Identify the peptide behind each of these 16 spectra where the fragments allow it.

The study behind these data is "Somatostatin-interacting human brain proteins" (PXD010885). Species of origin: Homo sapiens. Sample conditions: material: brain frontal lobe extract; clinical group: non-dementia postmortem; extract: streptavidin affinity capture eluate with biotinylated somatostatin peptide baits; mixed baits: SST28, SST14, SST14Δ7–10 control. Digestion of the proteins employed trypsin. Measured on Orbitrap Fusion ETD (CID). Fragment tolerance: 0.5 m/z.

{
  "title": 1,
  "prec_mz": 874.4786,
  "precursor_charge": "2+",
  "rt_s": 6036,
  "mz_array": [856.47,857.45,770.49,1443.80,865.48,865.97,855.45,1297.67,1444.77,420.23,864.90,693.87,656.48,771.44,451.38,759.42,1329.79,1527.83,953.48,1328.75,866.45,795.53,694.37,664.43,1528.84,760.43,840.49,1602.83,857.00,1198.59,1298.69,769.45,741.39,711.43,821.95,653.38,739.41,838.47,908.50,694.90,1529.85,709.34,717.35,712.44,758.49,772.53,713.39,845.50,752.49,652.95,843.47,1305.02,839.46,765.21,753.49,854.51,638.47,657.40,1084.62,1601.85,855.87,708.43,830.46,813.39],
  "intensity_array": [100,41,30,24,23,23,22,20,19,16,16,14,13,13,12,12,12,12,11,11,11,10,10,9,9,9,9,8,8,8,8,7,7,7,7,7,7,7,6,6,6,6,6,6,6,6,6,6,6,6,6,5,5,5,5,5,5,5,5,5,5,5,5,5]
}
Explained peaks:
mz,ion
420.23,b1
451.38,y1
664.43,y3
694.37,b3-NH3
711.43,b3
795.53,y4
840.49,b4
865.48,parent-H2O++
908.50,y5
953.48,b5
1084.62,b6
1198.59,b7
1297.67,b8
1298.69,b8 iso1
1328.75,y8
Best hit: (+304.21)-DYQELMNVK(+304.21) (almost certain, 99%)
Modifications: an iTRAQ 8-plex tag on the N-terminus and an iTRAQ 8-plex tag on K9
Monoisotopic mass: 1746.9436 Da
Bonds covered: 7 of 8
Precursor neutral mass: 1746.943 Da

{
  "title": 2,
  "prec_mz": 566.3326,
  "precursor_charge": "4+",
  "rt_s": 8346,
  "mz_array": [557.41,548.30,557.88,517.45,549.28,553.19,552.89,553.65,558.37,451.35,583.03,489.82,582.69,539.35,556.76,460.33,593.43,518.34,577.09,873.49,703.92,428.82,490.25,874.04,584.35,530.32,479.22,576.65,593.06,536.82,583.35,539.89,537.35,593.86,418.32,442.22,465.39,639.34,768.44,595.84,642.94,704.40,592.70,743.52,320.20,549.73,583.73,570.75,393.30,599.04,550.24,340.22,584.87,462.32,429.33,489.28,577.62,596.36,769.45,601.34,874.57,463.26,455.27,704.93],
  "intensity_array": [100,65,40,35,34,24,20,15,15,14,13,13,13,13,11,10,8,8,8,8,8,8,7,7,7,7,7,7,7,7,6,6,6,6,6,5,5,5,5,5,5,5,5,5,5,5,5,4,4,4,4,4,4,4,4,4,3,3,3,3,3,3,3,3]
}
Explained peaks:
mz,ion
418.32,b1
451.35,y1
489.82,y6++
517.45,b2
518.34,b2 iso1
539.35,y7++
593.43,b8++
639.34,y3
743.52,b4
768.44,y4
769.45,y4 iso1
Best hit: (+304.21)-LVPELDTIVPLESTK(+304.21) (highly likely, 90%)
Modifications: an iTRAQ 8-plex tag on the N-terminus and an iTRAQ 8-plex tag on K15
Monoisotopic mass: 2261.3344 Da
Bonds covered: 8 of 14
Source protein: Propionyl-CoA carboxylase beta chain, mitochondrial (PCCB, P05166)
Precursor neutral mass: 2261.301 Da

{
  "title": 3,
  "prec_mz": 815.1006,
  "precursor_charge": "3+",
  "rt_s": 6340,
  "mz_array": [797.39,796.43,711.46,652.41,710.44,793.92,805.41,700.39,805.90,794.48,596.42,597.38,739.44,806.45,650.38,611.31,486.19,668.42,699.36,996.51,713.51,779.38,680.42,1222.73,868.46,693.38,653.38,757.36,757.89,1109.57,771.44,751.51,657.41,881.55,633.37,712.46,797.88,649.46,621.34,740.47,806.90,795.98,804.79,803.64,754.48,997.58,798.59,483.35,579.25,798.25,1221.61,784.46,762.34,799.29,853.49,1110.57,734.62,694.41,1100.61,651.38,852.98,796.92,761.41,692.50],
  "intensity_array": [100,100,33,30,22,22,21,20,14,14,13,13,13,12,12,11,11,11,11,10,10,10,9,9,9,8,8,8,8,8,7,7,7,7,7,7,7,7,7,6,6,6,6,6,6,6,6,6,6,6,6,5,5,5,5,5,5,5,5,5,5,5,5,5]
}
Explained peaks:
mz,ion
597.38,y5
650.38,y6-H2O
652.41,y12-H2O++
668.42,y6
680.42,y19+++
739.44,y7
740.47,y7 iso1
794.48,b4
852.98,b13++
868.46,y8
881.55,b5
996.51,y9
997.58,y9 iso1
1109.57,y10
1110.57,y10 iso1
1221.61,b9
1222.73,y11
Best hit: (+304.21)-TM(+15.99)IQSPSGVILQEAADVHAR (highly likely, 90%)
Modifications: an iTRAQ 8-plex tag on the N-terminus and oxidation on M2
Monoisotopic mass: 2442.2844 Da
Bonds covered: 10 of 19
Source protein: Desmoplakin (DSP, P15924)
Precursor neutral mass: 2442.280 Da

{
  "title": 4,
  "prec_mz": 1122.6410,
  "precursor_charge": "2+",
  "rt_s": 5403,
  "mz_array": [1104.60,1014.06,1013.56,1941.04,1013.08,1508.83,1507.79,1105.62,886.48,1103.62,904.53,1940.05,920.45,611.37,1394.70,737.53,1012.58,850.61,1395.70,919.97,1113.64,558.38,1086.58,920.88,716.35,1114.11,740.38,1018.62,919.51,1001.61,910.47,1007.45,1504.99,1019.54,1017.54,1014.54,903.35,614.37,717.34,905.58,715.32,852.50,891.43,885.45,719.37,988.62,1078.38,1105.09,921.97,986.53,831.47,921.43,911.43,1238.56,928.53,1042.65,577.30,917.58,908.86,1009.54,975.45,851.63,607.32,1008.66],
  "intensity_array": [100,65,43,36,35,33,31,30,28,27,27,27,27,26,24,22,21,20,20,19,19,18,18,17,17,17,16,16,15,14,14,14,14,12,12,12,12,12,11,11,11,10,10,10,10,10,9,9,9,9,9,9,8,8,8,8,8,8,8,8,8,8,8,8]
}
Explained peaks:
mz,ion
577.30,y5
737.53,b1
740.38,y6
850.61,b2
851.63,b2 iso1
910.47,y8
911.43,y8 iso1
988.62,b4-H2O
1009.54,y9
1113.64,parent-H2O++
1238.56,y11
1394.70,y13
1395.70,y13 iso1
1504.99,b9
1507.79,y14
1508.83,y14 iso1
Best hit: (+304.21)-K(+304.21)LGVQTVAVYSEADR (almost certain, 99%)
Modifications: an iTRAQ 8-plex tag on the N-terminus and an iTRAQ 8-plex tag on K1
Monoisotopic mass: 2243.2735 Da
Bonds covered: 7 of 14
Source protein: Methylcrotonoyl-CoA carboxylase subunit alpha, mitochondrial (MCCC1, Q96RQ3)
Precursor neutral mass: 2243.267 Da

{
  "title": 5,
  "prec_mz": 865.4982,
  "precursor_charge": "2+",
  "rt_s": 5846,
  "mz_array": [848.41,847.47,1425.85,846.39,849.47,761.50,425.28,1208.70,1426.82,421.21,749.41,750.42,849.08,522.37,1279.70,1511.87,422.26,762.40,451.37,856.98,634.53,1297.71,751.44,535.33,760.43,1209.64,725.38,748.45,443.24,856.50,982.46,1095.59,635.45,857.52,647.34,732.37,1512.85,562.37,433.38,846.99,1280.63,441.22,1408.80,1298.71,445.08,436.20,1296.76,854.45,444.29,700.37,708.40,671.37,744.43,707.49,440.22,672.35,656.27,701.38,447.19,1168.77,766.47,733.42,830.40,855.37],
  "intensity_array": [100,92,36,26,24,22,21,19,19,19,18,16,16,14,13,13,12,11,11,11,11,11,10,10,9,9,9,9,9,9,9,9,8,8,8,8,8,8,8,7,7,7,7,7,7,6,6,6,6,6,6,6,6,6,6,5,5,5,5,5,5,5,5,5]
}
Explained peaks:
mz,ion
451.37,y1
522.37,y2
562.37,b2
635.45,y3
707.49,b3-H2O
708.40,b3-NH3
725.38,b3
748.45,y4
854.45,b4
856.50,parent-H2O++
982.46,b5
1095.59,b6
1168.77,y7
1208.70,b7
1209.64,b7 iso1
1279.70,b8
1297.71,y8
1298.71,y8 iso1
Best hit: (+304.21)-QEYEQLIAK(+304.21) (almost certain, 99%)
Modifications: an iTRAQ 8-plex tag on the N-terminus and an iTRAQ 8-plex tag on K9
Monoisotopic mass: 1728.9872 Da
Bonds covered: 8 of 8
Source protein: Keratin, type I cytoskeletal 9 (KRT9, P35527)
Precursor neutral mass: 1728.982 Da

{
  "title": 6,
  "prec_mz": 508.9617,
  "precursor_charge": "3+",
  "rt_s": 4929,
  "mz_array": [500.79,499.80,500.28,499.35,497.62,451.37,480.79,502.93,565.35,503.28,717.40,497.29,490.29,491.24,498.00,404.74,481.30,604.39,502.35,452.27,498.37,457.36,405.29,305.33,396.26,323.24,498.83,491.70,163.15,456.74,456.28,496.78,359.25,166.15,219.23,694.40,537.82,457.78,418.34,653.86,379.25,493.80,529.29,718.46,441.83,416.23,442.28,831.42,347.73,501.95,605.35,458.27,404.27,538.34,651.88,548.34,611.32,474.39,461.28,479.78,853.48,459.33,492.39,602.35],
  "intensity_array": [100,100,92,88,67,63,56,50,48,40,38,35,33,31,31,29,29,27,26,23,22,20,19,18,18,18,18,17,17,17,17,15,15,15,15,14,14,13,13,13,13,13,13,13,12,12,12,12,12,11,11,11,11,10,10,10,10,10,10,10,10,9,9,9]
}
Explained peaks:
mz,ion
359.25,b4++
404.74,y4++
416.23,b5++
418.34,b1
451.37,y1
452.27,y1 iso1
461.28,y5++
480.79,b6++
497.29,y6++
502.93,parent-H2O+++
537.82,b7++
548.34,y2-NH3
565.35,y2
604.39,b3
605.35,b3 iso1
694.40,y3
717.40,b4
718.46,b4 iso1
831.42,b5
Best hit: (+304.21)-IDALNENK(+304.21) (almost certain, 99%)
Modifications: an iTRAQ 8-plex tag on the N-terminus and an iTRAQ 8-plex tag on K8
Monoisotopic mass: 1523.8769 Da
Bonds covered: 7 of 7
Source protein: Beta-lactoglobulin (LGB, P02754)
Precursor neutral mass: 1523.863 Da

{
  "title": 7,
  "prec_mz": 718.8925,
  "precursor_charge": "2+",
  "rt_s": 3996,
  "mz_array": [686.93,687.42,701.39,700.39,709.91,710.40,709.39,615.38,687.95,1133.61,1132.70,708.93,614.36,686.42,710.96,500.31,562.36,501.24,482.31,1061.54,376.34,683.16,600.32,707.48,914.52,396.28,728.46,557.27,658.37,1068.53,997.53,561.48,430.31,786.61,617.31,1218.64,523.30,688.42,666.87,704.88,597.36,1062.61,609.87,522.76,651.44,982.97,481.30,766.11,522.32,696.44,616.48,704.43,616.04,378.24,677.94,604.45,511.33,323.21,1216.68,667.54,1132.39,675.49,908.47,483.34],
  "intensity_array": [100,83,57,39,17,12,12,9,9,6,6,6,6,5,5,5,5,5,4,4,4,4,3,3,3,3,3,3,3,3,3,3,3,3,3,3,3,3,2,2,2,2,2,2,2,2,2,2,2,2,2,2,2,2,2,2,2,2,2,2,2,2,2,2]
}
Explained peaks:
mz,ion
376.34,b1
430.31,y4
523.30,b2
562.36,b3-H2O
600.32,y6
709.39,b4
709.91,parent-H2O++
728.46,y7
908.47,b6
914.52,y9
Best hit: (+304.21)-AM(+15.99)GEQAVALAR (highly likely, 90%)
Modifications: an iTRAQ 8-plex tag on the N-terminus and oxidation on M2
Monoisotopic mass: 1435.7760 Da
Bonds covered: 6 of 10
Source protein: Propionyl-CoA carboxylase alpha chain, mitochondrial (PCCA, P05165)
Precursor neutral mass: 1435.770 Da

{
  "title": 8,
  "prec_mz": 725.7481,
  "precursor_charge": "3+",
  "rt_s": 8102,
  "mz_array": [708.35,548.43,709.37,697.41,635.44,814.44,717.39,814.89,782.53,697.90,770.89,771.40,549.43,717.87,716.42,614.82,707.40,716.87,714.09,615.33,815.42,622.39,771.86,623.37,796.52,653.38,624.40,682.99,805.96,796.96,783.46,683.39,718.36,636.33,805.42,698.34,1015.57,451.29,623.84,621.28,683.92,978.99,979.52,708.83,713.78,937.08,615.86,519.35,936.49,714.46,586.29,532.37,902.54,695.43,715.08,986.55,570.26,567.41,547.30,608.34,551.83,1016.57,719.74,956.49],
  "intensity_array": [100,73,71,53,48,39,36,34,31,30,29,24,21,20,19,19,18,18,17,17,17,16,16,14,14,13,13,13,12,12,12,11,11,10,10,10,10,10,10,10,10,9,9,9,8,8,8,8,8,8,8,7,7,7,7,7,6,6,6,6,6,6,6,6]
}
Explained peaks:
mz,ion
451.29,y1
532.37,b2
548.43,y2
549.43,y2 iso1
551.83,b7++
623.84,b9++
635.44,y3
636.33,y3 iso1
697.41,b10++
770.89,b11++
782.53,y4
783.46,y4 iso1
814.44,b12++
902.54,b5
986.55,y6
1015.57,b6
1016.57,b6 iso1
Best hit: (+304.21)-QVIEQLSSGFFSPK(+304.21) (highly likely, 90%)
Modifications: an iTRAQ 8-plex tag on the N-terminus and an iTRAQ 8-plex tag on K14
Monoisotopic mass: 2174.2197 Da
Bonds covered: 10 of 13
Source protein: Glycogen phosphorylase, muscle form (PYGM, P11217)
Precursor neutral mass: 2174.222 Da

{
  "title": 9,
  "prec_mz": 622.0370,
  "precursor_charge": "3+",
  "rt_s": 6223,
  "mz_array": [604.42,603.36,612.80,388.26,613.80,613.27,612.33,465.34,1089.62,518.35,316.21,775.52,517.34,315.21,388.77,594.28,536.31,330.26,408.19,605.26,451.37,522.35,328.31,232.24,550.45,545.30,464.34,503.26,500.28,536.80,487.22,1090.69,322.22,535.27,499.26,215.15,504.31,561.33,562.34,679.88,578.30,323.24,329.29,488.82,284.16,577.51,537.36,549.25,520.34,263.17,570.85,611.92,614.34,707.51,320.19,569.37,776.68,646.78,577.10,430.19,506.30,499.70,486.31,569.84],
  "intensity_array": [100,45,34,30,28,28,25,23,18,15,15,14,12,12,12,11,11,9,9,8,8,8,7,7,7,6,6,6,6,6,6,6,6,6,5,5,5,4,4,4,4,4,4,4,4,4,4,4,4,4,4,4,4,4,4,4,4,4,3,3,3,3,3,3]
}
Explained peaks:
mz,ion
388.26,y4++ or b4++
451.37,y1
536.31,b7-H2O++ or y7-H2O++
550.45,y2
707.51,b10++
775.52,y4 or b4
1089.62,b7 or y7
Best hit: (+304.21)-ILEDNSIPQVK(+304.21) (highly likely, 90%)
Modifications: an iTRAQ 8-plex tag on the N-terminus and an iTRAQ 8-plex tag on K11
Monoisotopic mass: 1863.0927 Da
Bonds covered: 2 of 10
Source protein: Pyruvate dehydrogenase E1 component subunit beta, mitochondrial (PDHB, P11177)
Precursor neutral mass: 1863.089 Da

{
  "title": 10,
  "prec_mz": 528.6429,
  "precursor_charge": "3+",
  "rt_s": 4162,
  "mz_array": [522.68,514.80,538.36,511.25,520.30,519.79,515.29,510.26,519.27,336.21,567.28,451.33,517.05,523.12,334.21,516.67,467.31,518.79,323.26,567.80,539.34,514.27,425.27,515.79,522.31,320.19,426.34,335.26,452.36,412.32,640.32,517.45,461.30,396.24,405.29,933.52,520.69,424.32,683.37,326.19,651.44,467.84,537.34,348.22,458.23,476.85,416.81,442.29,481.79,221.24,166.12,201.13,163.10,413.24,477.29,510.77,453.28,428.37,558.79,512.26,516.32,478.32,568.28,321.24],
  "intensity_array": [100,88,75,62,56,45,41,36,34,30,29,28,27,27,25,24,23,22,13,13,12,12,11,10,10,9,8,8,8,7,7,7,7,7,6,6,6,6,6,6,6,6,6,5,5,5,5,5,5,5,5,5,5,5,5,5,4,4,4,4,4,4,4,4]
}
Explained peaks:
mz,ion
334.21,a1
405.29,y5++
416.81,b6++
451.33,y1
452.36,y1 iso1
461.30,b2
467.31,b7++
514.80,b8-H2O++
522.68,parent-H2O+++
538.36,y2
539.34,y2 iso1
567.28,b9++
651.44,y3
933.52,b7
Best hit: (+304.21)-GVDAQGTLSK(+304.21) (highly likely, 95%)
Modifications: an iTRAQ 8-plex tag on the N-terminus and an iTRAQ 8-plex tag on K10
Monoisotopic mass: 1582.9140 Da
Bonds covered: 6 of 9
Source protein: Myelin basic protein (MBP, P02686)
Precursor neutral mass: 1582.907 Da

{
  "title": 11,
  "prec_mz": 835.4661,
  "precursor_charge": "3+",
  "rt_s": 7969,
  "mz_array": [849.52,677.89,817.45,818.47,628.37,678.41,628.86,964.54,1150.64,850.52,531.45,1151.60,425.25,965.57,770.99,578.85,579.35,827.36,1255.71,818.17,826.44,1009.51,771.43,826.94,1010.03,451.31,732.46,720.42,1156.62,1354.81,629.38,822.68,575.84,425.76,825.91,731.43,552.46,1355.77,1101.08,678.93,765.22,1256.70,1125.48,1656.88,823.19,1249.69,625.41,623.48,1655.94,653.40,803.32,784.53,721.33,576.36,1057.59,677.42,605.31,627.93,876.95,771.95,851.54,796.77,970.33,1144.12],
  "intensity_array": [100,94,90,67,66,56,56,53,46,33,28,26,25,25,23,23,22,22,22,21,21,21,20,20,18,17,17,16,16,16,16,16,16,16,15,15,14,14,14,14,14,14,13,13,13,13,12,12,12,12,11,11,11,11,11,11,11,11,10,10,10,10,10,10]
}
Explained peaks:
mz,ion
425.25,y5++
451.31,y1
531.45,b2
552.46,y2
575.84,y7++
578.85,b9++
623.48,y3
625.41,y8++
628.86,b10++
677.89,b11++
770.99,b12++
817.45,y12++
849.52,y5
850.52,y5 iso1
876.95,b14++
964.54,y6
965.57,y6 iso1
1057.59,b8
1150.64,y7
1151.60,y7 iso1
1156.62,b9
1249.69,y8
1255.71,b10
1256.70,b10 iso1
1354.81,b11
1355.77,b11 iso1
1655.94,b13
1656.88,b13 iso1
Best hit: (+304.21)-IIPGADADVVVWDPEATK(+304.21) (almost certain, 99%)
Modifications: an iTRAQ 8-plex tag on the N-terminus and an iTRAQ 8-plex tag on K18
Monoisotopic mass: 2503.3784 Da
Bonds covered: 12 of 17
Source protein: Dihydropyrimidinase-related protein 5 (DPYSL5, Q9BPU6)
Precursor neutral mass: 2503.376 Da

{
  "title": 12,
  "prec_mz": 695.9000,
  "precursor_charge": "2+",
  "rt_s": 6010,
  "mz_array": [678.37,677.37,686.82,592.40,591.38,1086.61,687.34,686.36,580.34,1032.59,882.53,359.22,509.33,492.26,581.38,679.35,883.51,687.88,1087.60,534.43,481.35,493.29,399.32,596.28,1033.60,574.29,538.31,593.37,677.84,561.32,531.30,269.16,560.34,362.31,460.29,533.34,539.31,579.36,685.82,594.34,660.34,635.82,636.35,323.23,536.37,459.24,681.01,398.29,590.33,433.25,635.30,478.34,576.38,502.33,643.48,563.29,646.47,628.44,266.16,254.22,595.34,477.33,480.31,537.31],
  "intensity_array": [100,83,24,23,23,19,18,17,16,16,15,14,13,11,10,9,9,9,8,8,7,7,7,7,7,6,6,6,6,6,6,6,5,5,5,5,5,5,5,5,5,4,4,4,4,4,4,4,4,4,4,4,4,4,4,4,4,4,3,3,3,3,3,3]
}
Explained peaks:
mz,ion
254.22,y2-H2O
359.22,y3
362.31,b1
481.35,a2
492.26,b2-NH3
509.33,b2
677.37,a4
686.36,y6
686.82,parent-H2O++
882.53,y8
883.51,y8 iso1
1032.59,b7
1033.60,b7 iso1
Best hit: (+304.21)-GFPVVLDSPR (highly likely, 90%)
Modifications: an iTRAQ 8-plex tag on the N-terminus
Monoisotopic mass: 1389.7923 Da
Bonds covered: 4 of 9
Source protein: Protein-arginine deiminase type-2 (PADI2, Q9Y2J8)
Precursor neutral mass: 1389.785 Da

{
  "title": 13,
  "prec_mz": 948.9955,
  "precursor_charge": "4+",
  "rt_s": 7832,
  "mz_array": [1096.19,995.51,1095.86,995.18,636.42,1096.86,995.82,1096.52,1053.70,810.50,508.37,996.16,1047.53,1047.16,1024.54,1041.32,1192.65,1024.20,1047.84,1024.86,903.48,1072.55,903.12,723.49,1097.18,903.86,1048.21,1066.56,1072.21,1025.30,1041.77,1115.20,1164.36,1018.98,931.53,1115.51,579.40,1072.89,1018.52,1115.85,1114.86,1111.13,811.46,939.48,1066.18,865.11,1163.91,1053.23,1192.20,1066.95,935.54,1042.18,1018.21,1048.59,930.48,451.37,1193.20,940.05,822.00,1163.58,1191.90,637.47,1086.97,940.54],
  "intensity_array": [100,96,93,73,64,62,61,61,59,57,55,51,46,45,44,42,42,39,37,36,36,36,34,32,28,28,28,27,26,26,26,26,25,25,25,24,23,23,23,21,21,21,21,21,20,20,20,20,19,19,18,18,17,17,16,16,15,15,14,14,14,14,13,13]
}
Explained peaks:
mz,ion
451.37,y1
508.37,y2
579.40,y3
636.42,y4
637.47,y4 iso1
723.49,y5
810.50,y6
811.46,y6 iso1
865.11,b17+++
903.48,b18+++
939.48,y7
995.51,b20+++
1024.54,b21+++
1072.55,b23+++
1096.19,b24+++
1111.13,b13++
1115.20,b25+++
Best hit: (+304.21)-LEK(+304.21)EIETYHNLLEGGQEDFESSGAGK(+304.21) (highly likely, 90%)
Modifications: an iTRAQ 8-plex tag on the N-terminus, an iTRAQ 8-plex tag on K3 and an iTRAQ 8-plex tag on K26
Monoisotopic mass: 3791.9622 Da
Bonds covered: 10 of 25
Source protein: Keratin, type I cytoskeletal 9 (KRT9, P35527)
Precursor neutral mass: 3791.953 Da

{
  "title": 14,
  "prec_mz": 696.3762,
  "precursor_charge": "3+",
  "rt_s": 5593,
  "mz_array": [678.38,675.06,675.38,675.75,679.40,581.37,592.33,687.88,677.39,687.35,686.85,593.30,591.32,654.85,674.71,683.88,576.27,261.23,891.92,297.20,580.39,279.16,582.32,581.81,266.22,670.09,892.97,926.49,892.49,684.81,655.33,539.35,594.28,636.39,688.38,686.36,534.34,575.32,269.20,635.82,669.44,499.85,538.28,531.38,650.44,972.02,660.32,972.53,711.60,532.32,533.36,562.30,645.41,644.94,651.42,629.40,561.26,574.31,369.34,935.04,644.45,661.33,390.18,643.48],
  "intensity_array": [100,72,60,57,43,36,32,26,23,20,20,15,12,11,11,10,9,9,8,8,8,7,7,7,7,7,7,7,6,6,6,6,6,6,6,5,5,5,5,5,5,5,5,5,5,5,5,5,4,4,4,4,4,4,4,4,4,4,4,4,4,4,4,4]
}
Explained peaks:
mz,ion
581.37,b4++
654.85,b5++
675.75,y10++
711.60,b6++
926.49,y7
Best hit: (+304.21)-K(+304.21)NFYFLEM(+15.99)NTR (highly likely, 90%)
Modifications: an iTRAQ 8-plex tag on the N-terminus, an iTRAQ 8-plex tag on K1 and oxidation on M8
Monoisotopic mass: 2086.1131 Da
Bonds covered: 4 of 10
Source protein: Propionyl-CoA carboxylase alpha chain, mitochondrial (PCCA, P05165)
Precursor neutral mass: 2086.107 Da

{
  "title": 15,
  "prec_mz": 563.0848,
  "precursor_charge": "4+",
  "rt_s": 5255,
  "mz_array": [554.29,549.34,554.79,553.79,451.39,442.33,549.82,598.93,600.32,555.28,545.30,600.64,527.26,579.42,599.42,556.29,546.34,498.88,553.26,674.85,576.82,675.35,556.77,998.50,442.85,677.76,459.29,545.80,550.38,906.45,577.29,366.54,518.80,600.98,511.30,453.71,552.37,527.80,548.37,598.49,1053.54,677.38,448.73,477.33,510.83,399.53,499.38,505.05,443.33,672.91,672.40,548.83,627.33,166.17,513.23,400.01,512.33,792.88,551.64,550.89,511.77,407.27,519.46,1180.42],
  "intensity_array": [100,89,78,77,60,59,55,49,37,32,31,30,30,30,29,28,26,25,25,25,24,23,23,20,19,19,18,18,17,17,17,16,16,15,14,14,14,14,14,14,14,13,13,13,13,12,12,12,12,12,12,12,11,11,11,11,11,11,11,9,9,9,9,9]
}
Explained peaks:
mz,ion
442.33,y2++
451.39,y1
453.71,b6++
459.29,b2-H2O
477.33,b2
498.88,y3++
527.26,b7++
548.37,b3
549.34,y4++
576.82,b8++
598.93,y5++
627.33,b9++
672.91,y6++
677.38,b4
906.45,b6
1053.54,b7
Best hit: (+304.21)-TAAENDFVTLK(+304.21)K(+304.21) (almost certain, 99%)
Modifications: an iTRAQ 8-plex tag on the N-terminus, an iTRAQ 8-plex tag on K11 and an iTRAQ 8-plex tag on K12
Monoisotopic mass: 2248.3195 Da
Bonds covered: 9 of 11
Source protein: Keratin, type II cytoskeletal 2 epidermal (KRT2, P35908)
Precursor neutral mass: 2248.310 Da

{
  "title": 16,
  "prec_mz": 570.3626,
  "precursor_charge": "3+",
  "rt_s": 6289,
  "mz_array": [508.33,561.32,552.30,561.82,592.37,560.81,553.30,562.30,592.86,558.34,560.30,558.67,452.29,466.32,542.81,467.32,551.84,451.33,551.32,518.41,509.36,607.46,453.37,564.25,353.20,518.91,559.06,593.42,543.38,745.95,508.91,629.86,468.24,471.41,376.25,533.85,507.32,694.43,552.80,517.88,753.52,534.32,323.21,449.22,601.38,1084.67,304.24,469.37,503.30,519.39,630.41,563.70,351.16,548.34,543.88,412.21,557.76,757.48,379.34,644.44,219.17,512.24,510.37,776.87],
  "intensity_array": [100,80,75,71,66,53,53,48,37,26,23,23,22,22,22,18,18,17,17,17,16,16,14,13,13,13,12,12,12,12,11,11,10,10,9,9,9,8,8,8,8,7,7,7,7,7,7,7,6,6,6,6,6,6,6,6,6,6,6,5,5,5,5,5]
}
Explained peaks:
mz,ion
304.24,y3++
451.33,y1
503.30,a2
508.33,y2
542.81,b8-H2O++
552.30,b8++
592.37,b9-H2O++
601.38,b9++
607.46,y3
629.86,b10++
644.44,b3
694.43,y4
757.48,b4
1084.67,b8-H2O
Best hit: (+304.21)-LLIIGNSSVGK(+304.21) (less likely, 30%); or (+304.21)-LLLIGNSSVGK(+304.21) (less likely, 30%); or (+304.21)-ILIIGNSSVGK(+304.21) (less likely, 30%)
The sequence fits with Ile and with Leu.
Precursor neutral mass: 1708.066 Da